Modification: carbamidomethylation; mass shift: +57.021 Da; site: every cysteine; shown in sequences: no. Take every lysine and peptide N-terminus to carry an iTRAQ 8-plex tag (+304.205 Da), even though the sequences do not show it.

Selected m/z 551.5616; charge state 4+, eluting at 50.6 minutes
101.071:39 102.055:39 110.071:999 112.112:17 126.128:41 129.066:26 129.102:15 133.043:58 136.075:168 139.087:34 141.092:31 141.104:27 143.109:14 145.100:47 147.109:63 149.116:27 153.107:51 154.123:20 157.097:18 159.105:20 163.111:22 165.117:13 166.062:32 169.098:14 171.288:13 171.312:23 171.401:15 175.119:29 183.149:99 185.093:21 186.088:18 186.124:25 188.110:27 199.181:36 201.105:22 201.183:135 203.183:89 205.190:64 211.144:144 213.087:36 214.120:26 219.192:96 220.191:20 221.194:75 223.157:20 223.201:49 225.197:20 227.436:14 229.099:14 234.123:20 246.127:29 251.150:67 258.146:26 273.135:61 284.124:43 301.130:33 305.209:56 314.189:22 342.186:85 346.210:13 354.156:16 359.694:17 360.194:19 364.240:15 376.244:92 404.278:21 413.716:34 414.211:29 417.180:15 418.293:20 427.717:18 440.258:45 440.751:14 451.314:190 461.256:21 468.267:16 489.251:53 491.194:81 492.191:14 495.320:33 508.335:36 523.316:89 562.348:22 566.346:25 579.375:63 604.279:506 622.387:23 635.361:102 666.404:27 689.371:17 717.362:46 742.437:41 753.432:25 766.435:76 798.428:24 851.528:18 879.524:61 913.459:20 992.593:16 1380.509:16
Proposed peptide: AFVSGLLIGQCSSQK - very likely, 90%
Elemental formula: C83[13C]14H163N25[15N]2O28S
Theoretical neutral mass: 2202.2292 Da
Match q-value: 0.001
From protein: Protein odr-4 homolog (ODR4, A0A452ELZ6)
Residues: 24-38
Taxon: Capra hircus
Precursor neutral mass: 2202.217 Da
Fragment ions: 451.31 y1; 376.24 b1; 523.32 b2; 766.44 b5; 579.38 y2; 879.52 b6; 133.04 Imm-C(cam); 305.21 intact tag; 101.07 Imm-Q; 495.32 a2; 666.40 y3; 753.43 y4; 622.39 b3; 562.35 y2-17; 913.46 y5; 851.53 a6; 992.59 b7

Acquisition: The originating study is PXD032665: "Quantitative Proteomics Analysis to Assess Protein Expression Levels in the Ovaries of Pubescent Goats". The material is from Capra hircus. Experimental condition: strain: Anhui white goat; material: ovary; itraq mix: prepubertal and pubertal ovaries. Digest: trypsin. The instrument used was Q Exactive HF.